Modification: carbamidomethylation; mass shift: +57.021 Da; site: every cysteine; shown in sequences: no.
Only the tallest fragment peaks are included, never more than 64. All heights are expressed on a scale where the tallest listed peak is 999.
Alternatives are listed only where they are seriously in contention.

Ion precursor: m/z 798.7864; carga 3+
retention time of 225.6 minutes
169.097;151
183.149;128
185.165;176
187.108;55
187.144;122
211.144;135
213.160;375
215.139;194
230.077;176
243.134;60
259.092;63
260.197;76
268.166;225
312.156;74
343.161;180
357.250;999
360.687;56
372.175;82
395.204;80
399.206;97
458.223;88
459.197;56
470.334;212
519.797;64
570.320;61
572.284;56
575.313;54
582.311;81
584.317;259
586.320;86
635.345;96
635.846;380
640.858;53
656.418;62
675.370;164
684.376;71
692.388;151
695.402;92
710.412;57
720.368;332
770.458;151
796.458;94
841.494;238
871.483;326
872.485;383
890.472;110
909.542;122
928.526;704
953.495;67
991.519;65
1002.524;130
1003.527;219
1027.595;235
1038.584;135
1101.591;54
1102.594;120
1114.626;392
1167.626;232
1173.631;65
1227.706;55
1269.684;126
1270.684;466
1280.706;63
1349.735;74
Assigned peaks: 260.197 -> y2, 357.250 -> y3, 470.334 -> y4, 656.418 -> y5, 770.458 -> y6, 841.494 -> y7, 928.526 -> y8, 1027.595 -> y9, 1114.626 -> y10, 1227.706 -> y11, 215.139 -> b2, 458.223 -> b4, 586.320 -> b5, 796.458 -> b7, 909.542 -> b8, 1038.584 -> b9, 519.797 -> b9^2, 1167.626 -> b10, 584.317 -> b10^2, 1280.706 -> b11, 640.858 -> b11^2, 684.376 -> b12^2, 312.156 -> b3-H2O, 575.313 -> b10-H2O^2, 1349.735 -> b12-H2O, 675.370 -> b12-H2O^2, 187.144 -> a2, 169.097 -> internal SV-H2O, 183.149 -> internal PL-CO, 187.108 -> internal SV, 211.144 -> internal PL, 243.134 -> internal LE, 259.092 -> internal EE, 372.175 -> internal LEE, 459.197 -> internal SANW, 582.311 -> internal PLLEE, 695.402 -> internal PLLEEL
Possible sequences: {"LTDQKPLLEELSVSANWLPLK": "secure, 99%"}
Modified residues: none | Formula: C110H180N26O33 | Precursor mass error: +7.0 ppm | Matched intensity: 56% | Order not fixed by the main ion series: L1-T2, D3-Q4, P6-L7, L20-K21
Likely co-fragmented peptide: NDIPSVLNTFTAETGLPIDYGR, charge 3, m/z 798.41; its peaks: 230.077 -> b2, 343.161 -> b3, 395.204 -> y3, 720.368 -> y6, 890.472 -> y8, 991.519 -> y9

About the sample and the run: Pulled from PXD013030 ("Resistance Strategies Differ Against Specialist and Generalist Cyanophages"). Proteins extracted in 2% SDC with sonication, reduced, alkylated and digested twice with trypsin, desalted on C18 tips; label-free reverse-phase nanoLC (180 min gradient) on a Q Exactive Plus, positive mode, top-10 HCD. Sample details: organism: Synechococcus; treatment: cyanophage infection. Protein cleavage by trypsin. Fragmentation technique: HCD.